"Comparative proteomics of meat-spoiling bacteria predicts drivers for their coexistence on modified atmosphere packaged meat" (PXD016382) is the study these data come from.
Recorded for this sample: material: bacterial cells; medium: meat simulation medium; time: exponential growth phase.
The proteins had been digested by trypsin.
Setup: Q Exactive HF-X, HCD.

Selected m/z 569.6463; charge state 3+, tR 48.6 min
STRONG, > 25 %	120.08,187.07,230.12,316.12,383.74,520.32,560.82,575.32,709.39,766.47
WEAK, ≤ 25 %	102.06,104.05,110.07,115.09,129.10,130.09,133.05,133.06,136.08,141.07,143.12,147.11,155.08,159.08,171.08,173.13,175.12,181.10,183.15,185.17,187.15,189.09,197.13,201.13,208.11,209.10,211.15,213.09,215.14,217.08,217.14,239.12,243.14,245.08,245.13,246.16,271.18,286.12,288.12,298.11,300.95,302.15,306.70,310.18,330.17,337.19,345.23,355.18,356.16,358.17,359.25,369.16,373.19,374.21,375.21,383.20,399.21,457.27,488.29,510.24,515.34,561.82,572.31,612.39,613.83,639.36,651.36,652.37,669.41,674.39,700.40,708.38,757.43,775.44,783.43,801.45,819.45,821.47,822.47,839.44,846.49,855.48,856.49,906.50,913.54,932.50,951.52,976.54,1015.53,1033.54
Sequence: KITIDETMTVSELAR 90%
Modified residues: none
Theoretical neutral mass: 1705.8920 Da
Explained intensity: 13%
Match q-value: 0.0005
Source protein: Translation initiation factor IF-2 (infB, A0A1D2K5S3)
Precursor neutral mass: 1705.917 Da
Order not shown by the fragments: K1-E6
What each peak is: immonium E 102.06; immonium M 104.05; y1 175.12; y2 246.16; y3 359.25; y4 488.29; y5 575.32; y6 674.39; b6 700.40; y7-H2O 757.43; y7 775.44; b7-H2O 783.43; b7 801.45; b9-H2O 1015.53; b9 1033.54
Likely co-fragmented peptide: QPFPGPGLGIR (2+, m/z 569.83): y3 345.23; b3 373.19; y6 612.39; y7 669.41; y8 766.47; y9 913.54